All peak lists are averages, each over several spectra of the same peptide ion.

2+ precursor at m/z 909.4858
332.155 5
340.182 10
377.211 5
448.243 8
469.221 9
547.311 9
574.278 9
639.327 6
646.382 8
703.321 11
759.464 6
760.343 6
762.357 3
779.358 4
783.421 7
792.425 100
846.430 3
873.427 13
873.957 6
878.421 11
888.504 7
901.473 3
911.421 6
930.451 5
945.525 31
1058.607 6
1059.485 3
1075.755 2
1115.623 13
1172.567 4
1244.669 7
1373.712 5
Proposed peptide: AYPLEEGLGEIVVATTR - 0.99
Formula: C81H132N20O27 | Share of listed intensity explained: 90% | Bonds covered: 14 of 16 | Order not fixed by the main ion series: T15-R17
Identified fragments: 377.211 is y3; 448.243 is y4; 547.311 is y5; 646.382 is y6; 759.464 is y7; 888.504 is y8; 945.525 is y9; 1058.607 is y10; 1115.623 is y11; 1244.669 is y12; 1373.712 is y13; 792.425 is y15^2+; 873.957 is y16^2+; 332.155 is b3; 574.278 is b5; 703.321 is b6; 760.343 is b7; 873.427 is b8; 930.451 is b9; 1059.485 is b10; 1172.567 is b11; 783.421 is y15-H2O^2+; 340.182 is internal PLE; 469.221 is internal PLEE; 639.327 is internal PLEEGL

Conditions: Sample source (organism): Zea mays. The peptide ions were fragmented by CID.